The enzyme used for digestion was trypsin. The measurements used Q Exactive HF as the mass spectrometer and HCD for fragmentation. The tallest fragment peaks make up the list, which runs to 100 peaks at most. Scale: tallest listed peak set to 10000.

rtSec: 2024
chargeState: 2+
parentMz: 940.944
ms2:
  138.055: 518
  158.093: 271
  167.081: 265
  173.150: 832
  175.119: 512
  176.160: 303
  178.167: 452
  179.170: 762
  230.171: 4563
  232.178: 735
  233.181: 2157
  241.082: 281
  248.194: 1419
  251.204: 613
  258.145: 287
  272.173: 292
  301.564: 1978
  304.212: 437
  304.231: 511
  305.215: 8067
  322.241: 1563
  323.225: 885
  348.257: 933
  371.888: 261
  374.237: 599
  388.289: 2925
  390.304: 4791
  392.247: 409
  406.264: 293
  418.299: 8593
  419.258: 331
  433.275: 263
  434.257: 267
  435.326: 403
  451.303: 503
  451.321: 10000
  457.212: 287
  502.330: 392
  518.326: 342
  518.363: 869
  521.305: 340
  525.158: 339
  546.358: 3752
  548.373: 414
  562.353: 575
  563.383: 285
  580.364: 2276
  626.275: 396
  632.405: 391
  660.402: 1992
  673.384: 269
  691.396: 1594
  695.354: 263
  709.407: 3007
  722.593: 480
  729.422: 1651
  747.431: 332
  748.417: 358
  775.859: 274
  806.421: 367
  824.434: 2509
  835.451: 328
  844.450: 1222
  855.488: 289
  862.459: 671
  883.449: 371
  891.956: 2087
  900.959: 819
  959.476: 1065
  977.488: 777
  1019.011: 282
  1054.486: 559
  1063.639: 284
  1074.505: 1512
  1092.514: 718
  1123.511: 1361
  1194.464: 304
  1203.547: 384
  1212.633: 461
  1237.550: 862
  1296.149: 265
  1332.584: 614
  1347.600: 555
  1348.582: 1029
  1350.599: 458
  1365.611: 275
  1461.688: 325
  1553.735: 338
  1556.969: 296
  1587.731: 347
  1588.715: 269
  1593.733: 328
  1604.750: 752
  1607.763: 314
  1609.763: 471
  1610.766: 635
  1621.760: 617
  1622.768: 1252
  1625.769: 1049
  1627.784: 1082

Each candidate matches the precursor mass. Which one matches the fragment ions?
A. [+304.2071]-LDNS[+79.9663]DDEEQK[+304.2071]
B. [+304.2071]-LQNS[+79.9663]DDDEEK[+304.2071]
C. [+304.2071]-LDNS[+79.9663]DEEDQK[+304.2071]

B, i.e. [+304.2071]-LQNS[+79.9663]DDDEEK[+304.2071]. Matching b and y ions: 3 for A, 8 for B and 3 for C.

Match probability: 99%
Peaks accounted for: cleaved tag (305.215), a1 (390.304), b1 (418.299), y1 (451.321), a2 (518.363), b2 (546.358), y2-H2O (562.353), y2 (580.364), a3 (632.405), b3 (660.402), y3-H2O (691.396), y3 (709.407), b4-H3PO4 (729.422), y4-H2O (806.421), y4 (824.434), b5-H3PO4 (844.450), prec-H3PO4++ (891.956), b6-H3PO4 (959.476), y6 (1054.486), b7-H3PO4 (1074.505), y7-H3PO4 (1123.511), b8-H3PO4 (1203.547), y8-H3PO4 (1237.550), b9-H3PO4 (1332.584), y9-H3PO4 (1365.611)